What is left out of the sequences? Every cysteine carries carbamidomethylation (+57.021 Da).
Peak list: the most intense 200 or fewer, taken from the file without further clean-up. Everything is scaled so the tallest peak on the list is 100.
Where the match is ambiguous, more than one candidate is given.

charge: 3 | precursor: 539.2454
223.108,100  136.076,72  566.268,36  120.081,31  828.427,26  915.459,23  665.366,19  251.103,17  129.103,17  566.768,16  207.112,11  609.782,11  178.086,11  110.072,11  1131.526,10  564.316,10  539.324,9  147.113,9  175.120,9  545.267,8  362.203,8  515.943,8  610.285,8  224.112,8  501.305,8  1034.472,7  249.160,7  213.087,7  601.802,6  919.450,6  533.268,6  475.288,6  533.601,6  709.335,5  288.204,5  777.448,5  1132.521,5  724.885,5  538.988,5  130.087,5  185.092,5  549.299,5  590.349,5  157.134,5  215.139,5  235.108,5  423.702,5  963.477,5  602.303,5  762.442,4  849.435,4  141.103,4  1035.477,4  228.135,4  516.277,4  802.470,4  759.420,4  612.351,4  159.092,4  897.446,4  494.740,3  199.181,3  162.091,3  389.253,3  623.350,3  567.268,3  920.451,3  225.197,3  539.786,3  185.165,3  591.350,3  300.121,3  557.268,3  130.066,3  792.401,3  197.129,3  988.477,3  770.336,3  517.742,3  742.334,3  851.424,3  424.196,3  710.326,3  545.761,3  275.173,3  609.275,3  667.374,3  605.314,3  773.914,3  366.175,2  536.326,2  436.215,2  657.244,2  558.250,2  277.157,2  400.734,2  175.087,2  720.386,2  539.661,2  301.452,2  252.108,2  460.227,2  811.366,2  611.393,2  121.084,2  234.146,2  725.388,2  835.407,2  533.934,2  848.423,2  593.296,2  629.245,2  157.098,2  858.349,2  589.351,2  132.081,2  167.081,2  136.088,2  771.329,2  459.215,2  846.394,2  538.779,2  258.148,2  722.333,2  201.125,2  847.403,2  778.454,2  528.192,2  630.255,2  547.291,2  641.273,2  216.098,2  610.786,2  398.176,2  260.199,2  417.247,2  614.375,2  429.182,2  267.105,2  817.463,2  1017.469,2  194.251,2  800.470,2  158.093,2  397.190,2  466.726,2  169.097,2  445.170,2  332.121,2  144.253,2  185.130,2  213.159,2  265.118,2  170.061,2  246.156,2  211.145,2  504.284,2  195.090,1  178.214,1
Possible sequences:
#1 SYFSPDCFHLSQK (prob. 0.99)
Mods: only the fixed ones | Elemental formula: C73H102N18O22S | Explained intensity: 52% | Cleavages seen: 11 of 12 | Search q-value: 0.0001 | Taxon: Danio rerio | Precursor neutral mass: 1614.714 Da
Fragment ions: 223.108 is a2 | 136.076 is Imm-Y | 566.268 is y9²⁺ | 120.081 is Imm-F | 251.103 is b2 | 129.103 is y1-H2O | 566.768 is y9²⁺+i | 207.112 is int. FS-CO | 609.782 is y10²⁺ | 110.072 is Imm-H | 1131.526 is y9 | 147.113 is y1 | 362.203 is y3 | 610.285 is y10²⁺+i | 224.112 is a2+i | 1034.472 is y8 | 213.087 is int. PD | 919.450 is y7 | 475.288 is y4 | 1132.521 is y9+i | 130.087 is y1-NH3 | 185.092 is int. SP | 235.108 is int. FS | 1035.477 is y8+i | 759.420 is y6 | 612.351 is y5 | 567.268 is y9²⁺+2i | 920.451 is y7+i | 300.121 is int. SPD | 557.268 is y9-H2O²⁺ | 770.336 is int. PDCFHL | 517.742 is y8²⁺ | 275.173 is y2 | 657.244 is int. PDCFH | 558.250 is int. CFHL | 252.108 is b2+i | 460.227 is y7²⁺ | 121.084 is Imm-F+i | 157.098 is int. SP-CO | 167.081 is int. SP-H2O | 258.148 is y2-NH3 | 201.125 is int. LS | 216.098 is int. SQ | 610.786 is y10²⁺+2i | 398.176 is b3
Apparently also in the isolation window: YSYTFELR (2+), giving 175.120 is y1 | 288.204 is y2 | 417.247 is y3 | 564.316 is y4 | 665.366 is y5 | 828.427 is y6 | 915.459 is y7

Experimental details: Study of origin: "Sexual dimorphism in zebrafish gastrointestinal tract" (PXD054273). Taxon: Danio rerio. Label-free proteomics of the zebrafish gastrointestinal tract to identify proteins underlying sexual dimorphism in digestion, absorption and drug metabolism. Sample conditions: material: gastrointestinal tract. The digest was prepared with trypsin. Run on Q Exactive HF, fragmented with HCD.